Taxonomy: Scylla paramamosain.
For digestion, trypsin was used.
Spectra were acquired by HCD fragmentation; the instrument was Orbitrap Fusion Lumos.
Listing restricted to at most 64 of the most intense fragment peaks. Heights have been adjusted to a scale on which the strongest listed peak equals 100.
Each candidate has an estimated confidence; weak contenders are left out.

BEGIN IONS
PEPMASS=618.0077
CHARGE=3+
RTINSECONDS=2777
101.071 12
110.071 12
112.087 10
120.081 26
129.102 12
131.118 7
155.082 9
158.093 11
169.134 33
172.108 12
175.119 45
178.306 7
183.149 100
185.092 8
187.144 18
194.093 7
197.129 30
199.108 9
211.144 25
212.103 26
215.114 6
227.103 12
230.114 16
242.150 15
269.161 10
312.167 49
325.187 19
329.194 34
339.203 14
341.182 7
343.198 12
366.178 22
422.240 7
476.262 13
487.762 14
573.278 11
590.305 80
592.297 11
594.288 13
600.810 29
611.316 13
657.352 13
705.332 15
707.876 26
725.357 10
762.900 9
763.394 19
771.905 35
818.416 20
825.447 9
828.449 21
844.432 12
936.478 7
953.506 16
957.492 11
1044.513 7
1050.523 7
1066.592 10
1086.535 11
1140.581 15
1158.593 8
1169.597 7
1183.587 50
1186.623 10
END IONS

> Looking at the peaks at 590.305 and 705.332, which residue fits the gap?
Delta = 115.027; match: aspartate (D) (residue mass 115.027).

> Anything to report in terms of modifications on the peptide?
No, nothing to report.

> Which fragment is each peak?
ion	m/z
int(PI-CO)	183.149
y5	590.305
y10-NH3	1183.587
y3-NH3	312.167
y1	175.119
y13^2+	771.905
y3	329.194
a2	169.134
b2	197.129
y10^2+	600.810
y12^2+	707.876
int(QT-H2O)	212.103
imm(F)	120.081
int(PI)	211.144
y14^2+	828.449
y7	818.416
int(IQT-H2O)	325.187
y13-NH3^2+	763.394
int(QT)	230.114
int(IQ)	242.150
y6	705.332
y8^2+	487.762
int(PIQ)	339.203
int(PERLD)	611.316
y11^2+	657.352
y4	476.262
int(IQT)	343.198
imm(Q)	101.071
int(PE)	227.103
y1-NH3	158.093
y8-NH3	957.492
y9-NH3	1086.535
y10-NH3^2+	592.297
y5-NH3	573.278
int(PERLDN)	725.357
imm(R-NH3)	112.087
int(PE-CO)	199.108
int(PG)	155.082
y13-H2O^2+	762.900
y2-NH3	215.114

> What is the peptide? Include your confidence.
VPIQTLPERLDNFPGR
Probability correct: 0.99

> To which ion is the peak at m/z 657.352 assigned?
m/z 657.352 is assigned as y11^2+, that is, the last 11 residues (LPERLDNFPGR), charge 2+.

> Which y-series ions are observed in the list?
y1, y3, y4, y5, y6, y7, y8, y10, y11, y12, y13 and y14.

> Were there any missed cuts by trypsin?
1 missed, following R9.